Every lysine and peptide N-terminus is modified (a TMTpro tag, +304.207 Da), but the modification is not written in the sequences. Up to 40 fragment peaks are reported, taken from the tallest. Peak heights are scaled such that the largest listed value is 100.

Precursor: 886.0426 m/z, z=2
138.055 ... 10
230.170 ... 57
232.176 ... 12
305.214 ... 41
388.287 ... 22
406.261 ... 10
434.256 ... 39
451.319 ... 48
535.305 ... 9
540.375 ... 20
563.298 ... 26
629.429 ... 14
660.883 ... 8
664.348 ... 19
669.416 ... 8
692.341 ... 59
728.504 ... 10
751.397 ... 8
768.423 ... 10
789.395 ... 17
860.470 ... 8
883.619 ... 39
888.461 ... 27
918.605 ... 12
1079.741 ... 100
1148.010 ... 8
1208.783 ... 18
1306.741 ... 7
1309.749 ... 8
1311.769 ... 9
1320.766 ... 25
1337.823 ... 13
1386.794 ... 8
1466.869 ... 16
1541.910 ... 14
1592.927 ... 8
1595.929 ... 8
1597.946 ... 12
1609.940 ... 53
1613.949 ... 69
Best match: EEEPVKK
ID confidence: 0.99
Modifications: only the fixed ones | Molecular formula: C61[13C]21H138N12[15N]6O23 | Theoretical neutral mass: 1770.0709 Da | Mass error: -0.1 ppm | Explained intensity: 60% | Backbone bonds with an ion: 6 of 6 | Precursor neutral mass: 1770.071 Da
Fragment assignments: 451.319 [y1]; 883.619 [y2]; 1079.741 [y4]; 540.375 [y4^2]; 1208.783 [y5]; 1337.823 [y6]; 669.416 [y6^2]; 434.256 [b1]; 563.298 [b2]; 692.341 [b3]; 789.395 [b4]; 888.461 [b5]; 1320.766 [b6]; 660.883 [b6^2]; 406.261 [a1]; 535.305 [a2]; 664.348 [a3]; 860.470 [a5]; 629.429 [internal-PVK]; 305.214 [tag ion]

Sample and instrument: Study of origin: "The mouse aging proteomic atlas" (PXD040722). Taxonomy: Mus musculus. Conditions of this sample: strain: C57BL/6J; genotype: wild type; mixed in run: ages 6, 15, 24 and 30 months. Digestion of the proteins employed trypsin. Measurements were performed with Orbitrap Fusion Lumos as the instrument.